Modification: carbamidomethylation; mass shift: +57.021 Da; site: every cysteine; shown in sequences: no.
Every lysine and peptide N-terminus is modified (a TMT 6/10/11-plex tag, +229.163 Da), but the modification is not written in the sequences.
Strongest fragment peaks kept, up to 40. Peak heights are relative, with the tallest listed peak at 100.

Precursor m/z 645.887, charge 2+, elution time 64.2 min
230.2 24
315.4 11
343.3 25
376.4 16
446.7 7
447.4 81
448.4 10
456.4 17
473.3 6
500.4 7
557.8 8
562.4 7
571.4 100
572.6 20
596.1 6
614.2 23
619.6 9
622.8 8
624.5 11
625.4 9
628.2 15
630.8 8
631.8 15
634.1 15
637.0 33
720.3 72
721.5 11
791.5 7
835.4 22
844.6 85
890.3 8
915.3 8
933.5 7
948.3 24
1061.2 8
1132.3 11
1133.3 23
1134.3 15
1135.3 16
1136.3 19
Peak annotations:
y1: 376.4
y2: 447.4
y3: 562.4
y5: 720.3
y6: 835.4
y7: 948.3
b1: 343.3
b2: 456.4
b3: 571.4
b6: 844.6
b4-H2O: 624.5
a1: 315.4
p-H2O++: 637.0
y2 isotope: 448.4
b3 isotope: 572.6
y5 isotope: 721.5
ID: LLDASDAK
Chance of being right: 98%
Mods: only the fixed ones; Elemental formula: C51[13C]8H101N11[15N]2O18; Monoisotopic mass: 1289.7597 Da; Explained intensity: 66%; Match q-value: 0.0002; From protein: Transcription elongation factor A protein 2 (TCEA2, Q15560); Position in protein: 79-86; Organism: Homo sapiens; Measured neutral mass: 1289.759 Da; Stretches of unproven order: A4-S5

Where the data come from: Sample: Homo sapiens. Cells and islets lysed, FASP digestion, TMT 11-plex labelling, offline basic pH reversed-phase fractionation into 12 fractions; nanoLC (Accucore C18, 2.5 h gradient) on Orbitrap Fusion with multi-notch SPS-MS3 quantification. Recorded for this sample: run type: fraction series; material: hiPSC-derived pancreatic endocrine cells and adult pancreatic islets (mixed in TMT pool); extract: basic pH reversed-phase peptide fraction. Peptides were generated by digestion with trypsin. Run on Orbitrap Fusion, fragmented with CID. MS2 resolution: low (0.5 m/z tolerance).